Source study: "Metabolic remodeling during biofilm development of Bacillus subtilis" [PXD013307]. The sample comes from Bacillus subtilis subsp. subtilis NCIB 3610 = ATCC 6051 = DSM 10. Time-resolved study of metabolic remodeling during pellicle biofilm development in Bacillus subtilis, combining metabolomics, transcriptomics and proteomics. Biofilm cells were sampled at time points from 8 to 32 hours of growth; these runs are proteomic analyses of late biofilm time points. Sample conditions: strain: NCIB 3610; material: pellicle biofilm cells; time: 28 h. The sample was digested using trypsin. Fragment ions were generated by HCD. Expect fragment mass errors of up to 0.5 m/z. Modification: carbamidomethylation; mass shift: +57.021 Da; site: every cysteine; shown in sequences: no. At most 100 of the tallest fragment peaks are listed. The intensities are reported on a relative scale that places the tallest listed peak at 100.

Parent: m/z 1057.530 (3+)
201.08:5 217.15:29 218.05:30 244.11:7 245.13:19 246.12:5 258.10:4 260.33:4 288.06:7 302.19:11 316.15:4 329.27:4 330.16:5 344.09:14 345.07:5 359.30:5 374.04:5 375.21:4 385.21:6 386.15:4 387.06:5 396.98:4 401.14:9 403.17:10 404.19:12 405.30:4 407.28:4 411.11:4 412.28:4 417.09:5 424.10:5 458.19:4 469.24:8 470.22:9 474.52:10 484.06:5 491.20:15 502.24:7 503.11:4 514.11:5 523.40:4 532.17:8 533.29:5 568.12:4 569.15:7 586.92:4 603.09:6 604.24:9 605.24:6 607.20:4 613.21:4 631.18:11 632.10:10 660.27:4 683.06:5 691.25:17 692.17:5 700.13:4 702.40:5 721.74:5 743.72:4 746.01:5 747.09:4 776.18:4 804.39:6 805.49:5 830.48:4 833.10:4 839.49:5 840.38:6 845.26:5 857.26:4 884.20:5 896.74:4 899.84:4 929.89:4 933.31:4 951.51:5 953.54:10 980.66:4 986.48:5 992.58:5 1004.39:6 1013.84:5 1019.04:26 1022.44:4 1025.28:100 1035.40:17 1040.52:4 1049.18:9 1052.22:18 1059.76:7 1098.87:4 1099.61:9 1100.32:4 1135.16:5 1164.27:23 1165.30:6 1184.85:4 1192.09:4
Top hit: VPFGTEVDEEYLLEIEREAFLSLSGEAK
P(correct): 0.99
Chemical formula: C143H220N32O49; Monoisotopic mass: 3169.5707 Da; Bond coverage: 13 of 27; Protein match: Probable 3-hydroxyacyl-CoA dehydrogenase (fadN, O32178); Position in protein: 745-772; Stretches of unproven order: V1-F3, V7-D8, E9-E18, G25-E26, A27-K28
Peak identities: 218.05 y2, 404.19 y4, 491.20 y5, 604.24 y6, 691.25 y7, 804.39 y8, 403.17 y8^2+, 951.51 y9, 1022.44 y10, 344.09 b3, 401.14 b4, 502.24 b5, 631.18 b6, 845.26 b8, 387.06 y4-NH3, 1025.28 y18-H2O^2+, 613.21 b6-H2O, 405.30 y4 isotope, 692.17 y7 isotope